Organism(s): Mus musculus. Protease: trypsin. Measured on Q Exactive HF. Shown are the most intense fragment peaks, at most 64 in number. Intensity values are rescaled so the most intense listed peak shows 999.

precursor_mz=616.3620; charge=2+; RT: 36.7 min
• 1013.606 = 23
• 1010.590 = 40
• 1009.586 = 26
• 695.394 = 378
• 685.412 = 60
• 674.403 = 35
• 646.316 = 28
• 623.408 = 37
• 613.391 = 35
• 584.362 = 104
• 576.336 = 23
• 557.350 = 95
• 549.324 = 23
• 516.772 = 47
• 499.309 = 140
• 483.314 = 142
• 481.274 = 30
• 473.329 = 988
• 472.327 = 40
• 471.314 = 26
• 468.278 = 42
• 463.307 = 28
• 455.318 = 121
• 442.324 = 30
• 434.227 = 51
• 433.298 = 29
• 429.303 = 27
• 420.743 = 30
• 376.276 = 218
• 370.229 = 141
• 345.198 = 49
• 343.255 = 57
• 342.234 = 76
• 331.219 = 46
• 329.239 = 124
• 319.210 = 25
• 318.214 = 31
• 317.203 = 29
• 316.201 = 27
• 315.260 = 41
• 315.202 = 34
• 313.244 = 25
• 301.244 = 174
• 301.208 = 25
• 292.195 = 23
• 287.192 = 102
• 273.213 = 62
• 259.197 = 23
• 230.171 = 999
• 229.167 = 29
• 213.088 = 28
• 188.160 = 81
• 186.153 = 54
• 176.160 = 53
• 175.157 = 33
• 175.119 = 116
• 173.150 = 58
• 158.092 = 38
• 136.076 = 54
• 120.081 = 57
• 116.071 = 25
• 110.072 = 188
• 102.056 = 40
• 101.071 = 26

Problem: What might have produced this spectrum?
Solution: {"(tmt)-GM(ox)LPDPK(tmt)": 0.99}

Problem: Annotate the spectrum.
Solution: cleaved tag = 230.171 | y2 = 473.329 | b5-CH4SO = 695.394 | y1 = 376.276 | b3-CH4SO = 483.314 | b2-CH4SO = 370.229 | y2-H2O = 455.318 | precursor-CH4SO 2+ = 584.362 | b1 = 287.192 | y4 = 685.412 | b2 = 434.227 | a1 = 259.197

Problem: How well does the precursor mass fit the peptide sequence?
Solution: Expected m/z 616.3597; deviation +3.8 ppm.

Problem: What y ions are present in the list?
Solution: y1, y2 and y4.